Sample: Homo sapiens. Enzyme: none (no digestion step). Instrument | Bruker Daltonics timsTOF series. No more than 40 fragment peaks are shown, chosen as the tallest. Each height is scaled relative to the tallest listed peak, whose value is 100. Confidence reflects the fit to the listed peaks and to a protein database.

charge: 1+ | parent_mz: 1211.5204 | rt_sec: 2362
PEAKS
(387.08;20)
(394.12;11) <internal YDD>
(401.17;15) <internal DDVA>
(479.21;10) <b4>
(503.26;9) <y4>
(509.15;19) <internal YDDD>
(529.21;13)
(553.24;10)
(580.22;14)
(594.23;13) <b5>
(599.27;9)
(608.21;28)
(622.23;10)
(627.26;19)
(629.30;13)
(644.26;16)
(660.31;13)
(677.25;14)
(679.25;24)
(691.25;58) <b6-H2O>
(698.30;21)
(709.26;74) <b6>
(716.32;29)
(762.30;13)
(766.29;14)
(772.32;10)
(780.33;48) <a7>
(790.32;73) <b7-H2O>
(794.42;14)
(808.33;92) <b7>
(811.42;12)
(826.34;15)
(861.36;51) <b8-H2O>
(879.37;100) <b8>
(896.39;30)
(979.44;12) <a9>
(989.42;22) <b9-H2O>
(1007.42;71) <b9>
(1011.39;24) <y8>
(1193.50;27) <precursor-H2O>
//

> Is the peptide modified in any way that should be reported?
No, none.

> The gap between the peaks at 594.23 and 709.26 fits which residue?
The match is aspartate (D): gap 115.03, residue mass 115.03.

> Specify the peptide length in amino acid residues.
10 residues.

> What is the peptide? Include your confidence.
1) SLYDDDVAQW (0.99)

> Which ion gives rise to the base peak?
The m/z 879.37 peak is b8, meaning the first 8 residues (SLYDDDVA), charge 1+.